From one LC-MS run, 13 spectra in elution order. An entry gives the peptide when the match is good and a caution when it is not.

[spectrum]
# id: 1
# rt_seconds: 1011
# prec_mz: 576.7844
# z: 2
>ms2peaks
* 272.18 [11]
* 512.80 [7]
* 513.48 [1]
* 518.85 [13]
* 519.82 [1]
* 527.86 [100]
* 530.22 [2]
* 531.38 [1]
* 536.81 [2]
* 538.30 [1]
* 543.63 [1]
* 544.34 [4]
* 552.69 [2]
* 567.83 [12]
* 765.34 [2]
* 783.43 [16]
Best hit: (+229.16)-AAASPSS(+79.97)PR (0.55); else (+229.16)-AAAS(+79.97)PSSPR (0.25); else (+229.16)-AAASPS(+79.97)SPR (0.10)
Source protein: Kinase non-catalytic C-lobe domain-containing protein 1 (Kndc1, Q0KK55)
Peak assignments for the first candidate: 272.18 -> y2 +PR | 783.43 -> b7-H3PO4 | 527.86 -> precursor-H3PO4++ | 567.83 -> precursor-H2O++

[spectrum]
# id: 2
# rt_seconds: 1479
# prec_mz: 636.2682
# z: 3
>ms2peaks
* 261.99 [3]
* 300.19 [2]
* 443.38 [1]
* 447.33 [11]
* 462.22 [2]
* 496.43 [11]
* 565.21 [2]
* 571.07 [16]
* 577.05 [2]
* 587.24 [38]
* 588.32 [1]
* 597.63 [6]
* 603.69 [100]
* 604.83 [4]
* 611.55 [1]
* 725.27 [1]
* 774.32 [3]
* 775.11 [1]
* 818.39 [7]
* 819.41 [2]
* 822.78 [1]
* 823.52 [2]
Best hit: (+229.16)-SGS(+79.97)RPQS(+79.97)PSGDAESR (0.50); else (+229.16)-S(+79.97)GSRPQS(+79.97)PSGDAESR (0.45)
Source protein: Kelch repeat and BTB domain-containing protein 11 (Kbtbd11, Q8BNW9)
Peak assignments for the first candidate: 261.99 -> y2 +SR | 462.22 -> y4 +AE | 577.05 -> y5 +D | 818.39 -> y8 +PSG | 823.52 -> b13++ | 496.43 -> b7-H3PO4++ | 774.32 -> b13-H3PO4++ | 603.69 -> precursor-H3PO4+++ | 819.41 -> y8 13C

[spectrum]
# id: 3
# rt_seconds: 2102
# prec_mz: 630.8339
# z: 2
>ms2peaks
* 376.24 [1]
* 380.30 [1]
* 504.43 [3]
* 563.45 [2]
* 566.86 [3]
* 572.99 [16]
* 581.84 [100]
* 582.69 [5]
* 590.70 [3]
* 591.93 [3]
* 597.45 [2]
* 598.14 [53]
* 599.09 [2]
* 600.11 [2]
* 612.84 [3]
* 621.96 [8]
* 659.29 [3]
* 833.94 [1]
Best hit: (+229.16)-SVSSS(+79.97)QK(+229.16) (0.50); else (+229.16)-SVS(+79.97)SSQK(+229.16) (0.20); else (+229.16)-SVSS(+79.97)SQK(+229.16) (0.15); else (+229.16)-S(+79.97)VSSSQK(+229.16) (0.10)
Source protein: MAP/microtubule affinity-regulating kinase 3 (Mark3, Q03141)
Peak assignments for the first candidate: 504.43 -> y2 +QK(+229.16) | 659.29 -> b5-H3PO4 | 581.84 -> precursor-H3PO4++ | 621.96 -> precursor-H2O++

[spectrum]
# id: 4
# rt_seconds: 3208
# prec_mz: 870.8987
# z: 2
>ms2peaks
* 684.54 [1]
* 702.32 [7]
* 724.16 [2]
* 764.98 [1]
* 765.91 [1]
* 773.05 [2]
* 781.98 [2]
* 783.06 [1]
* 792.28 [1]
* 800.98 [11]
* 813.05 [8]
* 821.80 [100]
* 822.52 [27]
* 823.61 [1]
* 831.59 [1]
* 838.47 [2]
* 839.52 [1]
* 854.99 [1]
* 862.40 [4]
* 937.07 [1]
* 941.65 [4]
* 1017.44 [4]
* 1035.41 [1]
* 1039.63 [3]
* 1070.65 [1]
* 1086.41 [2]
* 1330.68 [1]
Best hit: (+229.16)-GTQADWES(+79.97)PERR (0.90)
Modified residues: a TMT 6/10/11-plex tag on the N-terminus and phosphorylation on S8; Mass error: -0.2 ppm; Matched intensity: 62%; Cleavages seen: 2 of 11; Source protein: Voltage-dependent R-type calcium channel subunit alpha-1E (Cacna1e, Q61290)
Peak assignments: 1039.63 -> y7 | 702.32 -> b5 | 1017.44 -> b7 +WE | 941.65 -> y7-H3PO4 | 1086.41 -> b8-H3PO4 | 821.80 -> precursor-H3PO4++

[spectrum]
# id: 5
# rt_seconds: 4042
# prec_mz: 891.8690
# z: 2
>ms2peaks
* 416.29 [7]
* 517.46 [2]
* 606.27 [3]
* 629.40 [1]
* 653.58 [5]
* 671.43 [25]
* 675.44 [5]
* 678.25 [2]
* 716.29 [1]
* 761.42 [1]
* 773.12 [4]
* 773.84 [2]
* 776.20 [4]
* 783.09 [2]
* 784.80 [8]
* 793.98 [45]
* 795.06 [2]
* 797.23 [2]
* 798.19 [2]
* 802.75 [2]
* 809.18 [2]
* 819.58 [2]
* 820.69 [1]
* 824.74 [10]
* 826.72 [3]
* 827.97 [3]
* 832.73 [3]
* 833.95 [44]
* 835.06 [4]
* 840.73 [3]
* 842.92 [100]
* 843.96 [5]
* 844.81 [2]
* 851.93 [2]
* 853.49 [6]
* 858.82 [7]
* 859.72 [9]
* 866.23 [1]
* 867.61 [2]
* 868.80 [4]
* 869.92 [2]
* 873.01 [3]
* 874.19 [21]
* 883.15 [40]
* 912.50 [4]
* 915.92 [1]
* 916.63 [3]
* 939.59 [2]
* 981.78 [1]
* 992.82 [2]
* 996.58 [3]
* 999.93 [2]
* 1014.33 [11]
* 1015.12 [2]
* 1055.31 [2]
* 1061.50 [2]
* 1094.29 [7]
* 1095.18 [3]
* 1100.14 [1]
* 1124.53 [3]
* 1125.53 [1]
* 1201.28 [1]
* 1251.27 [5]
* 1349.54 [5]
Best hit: (+229.16)-SGYS(+79.97)S(+79.97)PGSPGTPGSR (0.50); else (+229.16)-S(+79.97)GYSS(+79.97)PGSPGTPGSR (0.25); else (+229.16)-SGYSS(+79.97)PGS(+79.97)PGTPGSR (0.05)
Peak assignments for the first candidate: 416.29 -> y4 | 517.46 -> y5 +T | 671.43 -> y7 +PG | 912.50 -> y10 +PGS | 606.27 -> b4-H3PO4 | 853.49 -> b5-H2O | 1014.33 -> b8-H3PO4 | 1094.29 -> b8-H2O | 1349.54 -> b11-H2O | 842.92 -> precursor-H3PO4++ | 883.15 -> precursor-H2O++ | 1095.18 -> b8-H2O 13C

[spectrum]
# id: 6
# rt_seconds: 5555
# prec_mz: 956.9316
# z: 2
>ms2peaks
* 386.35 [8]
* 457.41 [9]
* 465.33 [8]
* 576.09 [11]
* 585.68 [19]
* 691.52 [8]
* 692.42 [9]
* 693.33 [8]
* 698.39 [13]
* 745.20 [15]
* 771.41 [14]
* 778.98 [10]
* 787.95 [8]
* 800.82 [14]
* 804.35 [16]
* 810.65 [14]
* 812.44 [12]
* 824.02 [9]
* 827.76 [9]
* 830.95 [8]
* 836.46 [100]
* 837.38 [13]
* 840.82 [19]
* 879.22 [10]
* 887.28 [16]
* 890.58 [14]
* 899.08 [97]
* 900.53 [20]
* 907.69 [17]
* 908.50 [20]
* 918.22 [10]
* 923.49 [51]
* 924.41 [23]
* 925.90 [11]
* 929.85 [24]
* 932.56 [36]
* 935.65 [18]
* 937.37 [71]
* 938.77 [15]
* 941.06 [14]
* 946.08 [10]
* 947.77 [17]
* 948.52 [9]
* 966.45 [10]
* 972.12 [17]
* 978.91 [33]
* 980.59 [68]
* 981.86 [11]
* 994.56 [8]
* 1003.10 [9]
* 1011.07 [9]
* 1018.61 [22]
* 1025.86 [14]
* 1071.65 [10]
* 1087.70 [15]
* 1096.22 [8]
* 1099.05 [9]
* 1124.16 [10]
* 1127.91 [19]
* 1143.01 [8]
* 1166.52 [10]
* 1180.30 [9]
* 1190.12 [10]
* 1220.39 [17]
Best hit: (+42.01)-AQPSS(+79.97)PGGEGPQLGAAGGPR (0.80); else (+42.01)-AQPS(+79.97)SPGGEGPQLGAAGGPR (0.15)
Source protein: Spire type actin nucleation factor 1 (Spire1, A0A5H1ZRL1)
Peak assignments for the first candidate: 386.35 -> y4 | 457.41 -> y5 +A | 698.39 -> y8 +LGA | 923.49 -> y10 +PQ | 980.59 -> y11 +G | 1166.52 -> y13 +GE | 836.46 -> y18++ | 900.53 -> y19++ +Q | 804.35 -> b8 | 576.09 -> b5-NH3 | 924.41 -> y10 13C

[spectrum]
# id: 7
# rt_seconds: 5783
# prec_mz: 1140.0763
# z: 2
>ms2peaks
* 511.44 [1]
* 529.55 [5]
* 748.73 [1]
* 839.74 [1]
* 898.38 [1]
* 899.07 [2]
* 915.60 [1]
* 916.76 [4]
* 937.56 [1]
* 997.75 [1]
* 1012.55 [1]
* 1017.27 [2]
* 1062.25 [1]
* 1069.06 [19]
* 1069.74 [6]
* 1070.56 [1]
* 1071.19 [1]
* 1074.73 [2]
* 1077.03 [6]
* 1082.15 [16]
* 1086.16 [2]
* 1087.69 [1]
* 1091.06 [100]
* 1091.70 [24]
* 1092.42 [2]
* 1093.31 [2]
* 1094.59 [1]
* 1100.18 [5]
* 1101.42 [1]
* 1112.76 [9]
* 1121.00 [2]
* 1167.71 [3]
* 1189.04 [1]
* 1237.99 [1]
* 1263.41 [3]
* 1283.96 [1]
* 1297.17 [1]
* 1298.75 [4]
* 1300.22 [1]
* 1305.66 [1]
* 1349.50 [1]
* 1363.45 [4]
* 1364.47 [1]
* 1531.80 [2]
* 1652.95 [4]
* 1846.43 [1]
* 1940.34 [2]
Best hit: (+229.16)-ETS(+79.97)PTRGEPVPAWEGK(+229.16) (0.85); else (+229.16)-ET(+79.97)SPTRGEPVPAWEGK(+229.16) (0.05)
Modified residues: a TMT 6/10/11-plex tag on the N-terminus, phosphorylation on S3 and a TMT 6/10/11-plex tag on K16; Mass error: -0.9 ppm; Matched intensity: 56%; Cleavages seen: 5 of 15; Source protein: Microtubule-associated protein 1A (Map1a, Q9QYR6)
Peak assignments for the first candidate: 916.76 -> y6 | 1112.76 -> y8 +PV | 1298.75 -> y10 +GE | 1652.95 -> y13 +PTR | 1167.71 -> b8 | 1363.45 -> b10 +PV | 1531.80 -> b12 +PA | 529.55 -> b3-H3PO4 | 1069.74 -> b8-H3PO4 | 1091.06 -> precursor-H3PO4++ | 1070.56 -> b8-H3PO4 13C | 1364.47 -> b10 13C

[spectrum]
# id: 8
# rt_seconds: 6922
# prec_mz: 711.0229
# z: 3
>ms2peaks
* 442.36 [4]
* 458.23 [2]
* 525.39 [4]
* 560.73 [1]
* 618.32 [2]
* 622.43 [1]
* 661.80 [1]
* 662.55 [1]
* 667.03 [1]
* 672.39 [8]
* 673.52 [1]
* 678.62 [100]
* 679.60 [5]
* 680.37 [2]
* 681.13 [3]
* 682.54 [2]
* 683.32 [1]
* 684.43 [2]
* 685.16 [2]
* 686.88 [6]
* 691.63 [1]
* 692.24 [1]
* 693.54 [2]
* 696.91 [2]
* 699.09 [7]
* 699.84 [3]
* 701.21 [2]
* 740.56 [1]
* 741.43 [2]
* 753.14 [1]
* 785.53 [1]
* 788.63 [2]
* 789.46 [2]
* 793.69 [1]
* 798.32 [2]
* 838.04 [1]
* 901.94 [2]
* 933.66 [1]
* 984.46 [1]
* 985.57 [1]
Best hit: (+229.16)-RPLLSSPS(+79.97)WGGPEPEGR (0.70); else (+229.16)-RPLLSS(+79.97)PSWGGPEPEGR (0.25); else (+229.16)-RPLLS(+79.97)SPSWGGPEPEGR (0.05)
Source protein: Arf-GAP with GTPase, ANK repeat and PH domain-containing protein 2 (Agap2, Q3UHD9)
Peak assignments for the first candidate: 458.23 -> y4 | 684.43 -> y6 +PE | 798.32 -> y8 +GG | 442.36 -> b6++ | 525.39 -> b8-H3PO4++ | 618.32 -> b9-H3PO4++ | 686.88 -> b10-H2O++ | 788.63 -> b13-H3PO4++ | 678.62 -> precursor-H3PO4+++

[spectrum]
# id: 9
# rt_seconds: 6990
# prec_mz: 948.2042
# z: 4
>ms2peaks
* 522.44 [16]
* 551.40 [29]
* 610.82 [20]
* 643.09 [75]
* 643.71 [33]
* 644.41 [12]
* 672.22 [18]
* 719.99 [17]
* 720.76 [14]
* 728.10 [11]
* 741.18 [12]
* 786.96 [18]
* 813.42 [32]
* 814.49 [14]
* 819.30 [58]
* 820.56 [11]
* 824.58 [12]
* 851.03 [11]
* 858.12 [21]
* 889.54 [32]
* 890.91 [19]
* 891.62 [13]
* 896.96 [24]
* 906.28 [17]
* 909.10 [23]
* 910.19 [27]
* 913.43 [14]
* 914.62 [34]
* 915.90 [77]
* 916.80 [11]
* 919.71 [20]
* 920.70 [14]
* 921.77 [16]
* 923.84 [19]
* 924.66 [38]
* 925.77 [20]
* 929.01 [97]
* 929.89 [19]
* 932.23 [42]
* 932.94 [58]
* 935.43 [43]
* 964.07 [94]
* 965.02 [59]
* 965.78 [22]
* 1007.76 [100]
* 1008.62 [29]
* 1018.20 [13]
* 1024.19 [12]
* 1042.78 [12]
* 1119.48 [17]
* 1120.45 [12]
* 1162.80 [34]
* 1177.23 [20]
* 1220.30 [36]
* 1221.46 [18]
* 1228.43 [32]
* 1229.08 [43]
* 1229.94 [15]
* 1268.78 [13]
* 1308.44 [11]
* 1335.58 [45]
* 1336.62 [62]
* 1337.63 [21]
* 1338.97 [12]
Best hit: (+229.16)-GGSLGC(+57.02)QTETDPDTQSPPYMGATS(+79.97)PPK(+229.16)DK(+229.16) (0.70); else (+229.16)-GGSLGC(+57.02)QTETDPDTQSPPYMGAT(+79.97)SPPK(+229.16)DK(+229.16) (0.10); else (+229.16)-GGSLGC(+57.02)QTETDPDTQSPPY(+79.97)MGATSPPK(+229.16)DK(+229.16) (0.05)
Source protein: Protein piccolo (Pclo, Q9QYX7)
Peak assignments for the first candidate: 1042.78 -> y5 | 719.99 -> y9++ | 964.07 -> y13++ | 1007.76 -> y14++ +S | 672.22 -> y14+++ | 786.96 -> y17+++ +DTQ | 1228.43 -> y18++ +P | 819.30 -> y18+++ | 1336.62 -> y20++ +TD | 1119.48 -> b9 | 1335.58 -> b11 +TD | 932.23 -> b16++ | 1120.45 -> b9 13C

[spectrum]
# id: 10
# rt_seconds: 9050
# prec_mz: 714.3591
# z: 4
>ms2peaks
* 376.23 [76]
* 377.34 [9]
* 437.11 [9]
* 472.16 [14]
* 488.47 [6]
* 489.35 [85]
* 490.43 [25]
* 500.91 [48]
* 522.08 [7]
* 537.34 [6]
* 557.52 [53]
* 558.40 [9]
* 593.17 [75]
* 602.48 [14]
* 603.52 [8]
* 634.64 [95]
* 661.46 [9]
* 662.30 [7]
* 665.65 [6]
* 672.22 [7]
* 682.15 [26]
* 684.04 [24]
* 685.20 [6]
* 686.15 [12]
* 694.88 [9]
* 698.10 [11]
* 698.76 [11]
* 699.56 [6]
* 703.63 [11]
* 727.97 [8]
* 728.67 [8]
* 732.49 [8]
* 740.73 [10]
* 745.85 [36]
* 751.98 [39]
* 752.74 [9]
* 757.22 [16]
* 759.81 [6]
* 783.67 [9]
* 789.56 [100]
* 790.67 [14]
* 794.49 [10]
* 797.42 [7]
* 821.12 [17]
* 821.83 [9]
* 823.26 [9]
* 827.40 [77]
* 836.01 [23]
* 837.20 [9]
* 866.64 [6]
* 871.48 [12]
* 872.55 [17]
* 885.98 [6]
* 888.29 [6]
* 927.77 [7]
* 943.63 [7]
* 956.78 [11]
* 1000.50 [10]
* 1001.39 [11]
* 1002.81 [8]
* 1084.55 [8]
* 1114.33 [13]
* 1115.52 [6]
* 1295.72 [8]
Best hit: (+229.16)-AAAASAAEAGIAT(+79.97)PGTEDSDDALLK(+229.16) (0.55); else (+229.16)-AAAASAAEAGIATPGTEDS(+79.97)DDALLK(+229.16) (0.20); else (+229.16)-AAAASAAEAGIATPGT(+79.97)EDSDDALLK(+229.16) (0.10)
Source protein: 26S proteasome non-ATPase regulatory subunit 4 (Psmd4, O35226)
Peak assignments for the first candidate: 376.23 -> y1 +K(+229.16) | 489.35 -> y2 +L | 602.48 -> y3 +L | 745.85 -> y12++ | 836.01 -> y13++ +T(+79.97) | 871.48 -> y14++ +A | 956.78 -> y16++ +GI | 672.22 -> b6 | 872.55 -> b8 +AE | 943.63 -> b9 +A | 1000.50 -> b10 +G | 500.91 -> b10++ | 557.52 -> b11++ +I | 593.17 -> b12++ +A | 634.64 -> b13-H3PO4++ | 866.64 -> b17-H2O++ | 377.34 -> y1 13C | 490.43 -> y2 13C

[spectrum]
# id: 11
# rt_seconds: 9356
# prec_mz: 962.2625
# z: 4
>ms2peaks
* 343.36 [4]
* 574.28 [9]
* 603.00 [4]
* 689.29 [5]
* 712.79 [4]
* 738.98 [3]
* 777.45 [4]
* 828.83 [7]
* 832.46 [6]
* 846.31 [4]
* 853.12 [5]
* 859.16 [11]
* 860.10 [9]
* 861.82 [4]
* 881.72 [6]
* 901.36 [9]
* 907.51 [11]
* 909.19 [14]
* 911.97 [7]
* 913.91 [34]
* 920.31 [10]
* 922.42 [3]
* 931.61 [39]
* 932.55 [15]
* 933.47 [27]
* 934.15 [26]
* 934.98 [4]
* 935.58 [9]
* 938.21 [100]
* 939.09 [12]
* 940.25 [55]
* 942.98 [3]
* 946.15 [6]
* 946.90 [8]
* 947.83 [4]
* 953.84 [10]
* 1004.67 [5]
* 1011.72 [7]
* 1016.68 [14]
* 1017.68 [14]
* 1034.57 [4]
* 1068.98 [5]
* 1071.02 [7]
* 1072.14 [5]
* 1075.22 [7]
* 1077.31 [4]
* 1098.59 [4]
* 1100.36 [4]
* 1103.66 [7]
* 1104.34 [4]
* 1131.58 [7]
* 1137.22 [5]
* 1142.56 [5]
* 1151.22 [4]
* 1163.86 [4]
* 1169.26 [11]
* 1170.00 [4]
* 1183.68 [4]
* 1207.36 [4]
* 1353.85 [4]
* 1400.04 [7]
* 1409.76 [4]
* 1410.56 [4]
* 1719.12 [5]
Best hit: (+229.16)-LPPGK(+229.16)PGVGDVSRPFS(+79.97)PPIHSSS(+79.97)PPPIAPLAR (0.75); else (+229.16)-LPPGK(+229.16)PGVGDVSRPFS(+79.97)PPIHS(+79.97)SSPPPIAPLAR (0.05)
Peak assignments for the first candidate: 931.61 -> y9 | 1098.59 -> y10 +S(+79.97) | 1409.76 -> y13 +HSS | 859.16 -> y16++ +PPI | 1142.56 -> y20++ | 343.36 -> b1 +(+229.16)-L | 603.00 -> b8++ | 1719.12 -> b13 | 1137.22 -> y21-H3PO4++ | 940.25 -> b23-H3PO4+++ | 938.21 -> precursor-H3PO4++++ | 932.55 -> y9 13C

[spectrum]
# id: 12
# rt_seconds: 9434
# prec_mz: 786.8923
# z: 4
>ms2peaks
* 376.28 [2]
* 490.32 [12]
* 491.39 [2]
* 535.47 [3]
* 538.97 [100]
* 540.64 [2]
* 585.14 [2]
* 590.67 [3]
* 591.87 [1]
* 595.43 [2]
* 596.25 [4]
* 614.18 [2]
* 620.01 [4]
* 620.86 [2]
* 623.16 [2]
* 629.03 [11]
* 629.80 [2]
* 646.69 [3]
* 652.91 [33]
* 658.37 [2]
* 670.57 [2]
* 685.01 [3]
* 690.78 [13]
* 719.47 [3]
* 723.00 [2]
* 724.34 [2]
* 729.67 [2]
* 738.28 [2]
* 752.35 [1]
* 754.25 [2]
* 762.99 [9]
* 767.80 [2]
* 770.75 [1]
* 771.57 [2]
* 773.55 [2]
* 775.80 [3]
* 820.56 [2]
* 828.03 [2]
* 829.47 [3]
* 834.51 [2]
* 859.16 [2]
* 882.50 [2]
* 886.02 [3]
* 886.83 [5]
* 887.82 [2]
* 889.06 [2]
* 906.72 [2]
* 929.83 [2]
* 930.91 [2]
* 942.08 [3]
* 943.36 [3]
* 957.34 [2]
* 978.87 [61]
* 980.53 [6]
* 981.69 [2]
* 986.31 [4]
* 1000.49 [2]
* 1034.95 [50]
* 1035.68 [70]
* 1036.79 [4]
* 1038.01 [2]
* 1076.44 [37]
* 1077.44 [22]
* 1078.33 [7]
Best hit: (+229.16)-SSST(+79.97)GNLLDK(+229.16)DDLALPPPDYGTSSR (0.40); else (+229.16)-SSS(+79.97)TGNLLDK(+229.16)DDLALPPPDYGTSSR (0.25); else (+229.16)-SS(+79.97)STGNLLDK(+229.16)DDLALPPPDYGTSSR (0.20); else (+229.16)-S(+79.97)SSTGNLLDK(+229.16)DDLALPPPDYGTSSR (0.10)
Source protein: BAR/IMD domain-containing adapter protein 2 (Baiap2, Q8BKX1)
Peak assignments for the first candidate: 1076.44 -> y10 | 538.97 -> y10++ | 978.87 -> b14++ | 929.83 -> b14-H3PO4++ | 986.31 -> b15-H3PO4++ | 490.32 -> y9++ or y5-NH3 | 1034.95 -> b15++ or b16-H3PO4++ | 1077.44 -> y10 13C

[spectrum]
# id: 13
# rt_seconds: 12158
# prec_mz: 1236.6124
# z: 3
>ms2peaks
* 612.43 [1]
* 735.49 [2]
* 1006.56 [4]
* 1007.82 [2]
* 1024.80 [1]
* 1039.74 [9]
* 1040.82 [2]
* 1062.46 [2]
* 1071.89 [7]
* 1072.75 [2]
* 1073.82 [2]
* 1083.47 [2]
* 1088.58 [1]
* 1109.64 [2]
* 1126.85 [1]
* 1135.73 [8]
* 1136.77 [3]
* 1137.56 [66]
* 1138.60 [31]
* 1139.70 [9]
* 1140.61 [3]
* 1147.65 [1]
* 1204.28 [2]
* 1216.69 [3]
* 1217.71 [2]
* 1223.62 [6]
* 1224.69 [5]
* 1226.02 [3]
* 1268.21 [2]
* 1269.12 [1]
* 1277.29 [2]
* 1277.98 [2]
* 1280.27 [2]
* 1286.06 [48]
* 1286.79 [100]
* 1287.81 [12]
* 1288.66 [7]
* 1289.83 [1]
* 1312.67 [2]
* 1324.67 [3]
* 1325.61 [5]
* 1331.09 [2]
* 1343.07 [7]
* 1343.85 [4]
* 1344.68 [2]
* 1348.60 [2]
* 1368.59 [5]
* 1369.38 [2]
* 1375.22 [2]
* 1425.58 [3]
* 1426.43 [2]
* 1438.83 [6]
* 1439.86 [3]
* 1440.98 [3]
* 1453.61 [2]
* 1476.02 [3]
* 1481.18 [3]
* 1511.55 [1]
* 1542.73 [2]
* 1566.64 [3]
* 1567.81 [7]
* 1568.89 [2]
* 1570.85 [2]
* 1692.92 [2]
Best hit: (+229.16)-LGGS(+79.97)AESLIPGFQPTQGDAFTTPSFSAGTAEK(+229.16) (0.65); else (+229.16)-LGGSAES(+79.97)LIPGFQPTQGDAFTTPSFSAGTAEK(+229.16) (0.20)
Source protein: AP2-associated protein kinase 1 (Aak1, Q3UHJ0)
Peak assignments for the first candidate: 1039.74 -> y8 | 1223.62 -> y10 +PS | 1324.67 -> y11 +T | 1425.58 -> y12 +T | 1135.73 -> y20++ | 1137.56 -> b9 | 1006.56 -> b8-H2O | 1216.69 -> b10-H2O | 1286.06 -> y23++ or b24-H3PO4++ | 1040.82 -> y8 13C | 1138.60 -> b9 13C | 1224.69 -> y10 13C | 1426.43 -> y12 13C

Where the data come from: Biological source: Mus musculus. Sample conditions: material: striatum; treatment: L-DOPA; extract: phosphopeptide enrichment (Fe-NTA). The digesting enzyme was trypsin. Instrument: Orbitrap Fusion, CID. The fragment scans are low resolution (about ±0.5 m/z).